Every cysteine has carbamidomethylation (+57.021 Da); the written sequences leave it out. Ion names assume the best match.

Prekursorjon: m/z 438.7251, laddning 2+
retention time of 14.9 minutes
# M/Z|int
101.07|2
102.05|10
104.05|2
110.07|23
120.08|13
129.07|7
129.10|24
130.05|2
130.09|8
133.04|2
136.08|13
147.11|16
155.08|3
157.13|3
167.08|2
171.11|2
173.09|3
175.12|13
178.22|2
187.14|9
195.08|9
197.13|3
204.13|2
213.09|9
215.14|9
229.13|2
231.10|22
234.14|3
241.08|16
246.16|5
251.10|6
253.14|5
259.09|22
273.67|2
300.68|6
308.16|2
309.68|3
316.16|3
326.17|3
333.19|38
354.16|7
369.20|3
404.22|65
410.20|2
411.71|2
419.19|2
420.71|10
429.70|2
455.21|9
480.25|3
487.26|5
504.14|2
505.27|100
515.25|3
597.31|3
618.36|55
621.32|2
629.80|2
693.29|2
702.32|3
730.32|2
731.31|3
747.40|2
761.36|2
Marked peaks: {"y1+ +R": 175.12, "y2+ +A": 246.16, "y3+ +S": 333.19, "y4+ +A": 404.22, "y5+ +T": 505.27, "y5++": 253.14, "y6+ +L": 618.36, "y6++": 309.68, "y7+ +E": 747.40, "b2+ +EE": 259.09, "y2-NH3+": 229.13, "y3-NH3+": 316.16, "y5-H2O+": 487.26, "y6-H2O++": 300.68, "b2-H2O+": 241.08, "b3-H2O+": 354.16, "b4-H2O+": 455.21, "a1+": 102.05, "a2+": 231.10, "int(TA-H2O)": 155.08, "int(TA)": 173.09, "int(LT-CO)": 187.14, "int(LT-H2O)": 197.13, "int(LT)": 215.14}
First choice: EELTASAR
Confidence: secure, 99%
Runners-up: -
Modified residues: none; Calculated monoisotopic mass: 875.4349 Da; Intensity explained: 67%; Bonds covered: 7 of 7; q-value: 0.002; Measured neutral mass: 875.436 Da; Peptide ends: one end was not made by the enzyme; Stretches of unproven order: none

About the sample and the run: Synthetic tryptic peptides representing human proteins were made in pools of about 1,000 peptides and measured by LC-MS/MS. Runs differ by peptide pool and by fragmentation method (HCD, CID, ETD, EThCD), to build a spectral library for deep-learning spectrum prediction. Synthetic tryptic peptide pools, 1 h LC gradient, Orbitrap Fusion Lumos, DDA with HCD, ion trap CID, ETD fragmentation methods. Sample conditions: run type: standard; material: synthetic tryptic peptide pool. Fragmentation was done with HCD. Origin: chemical peptide synthesis.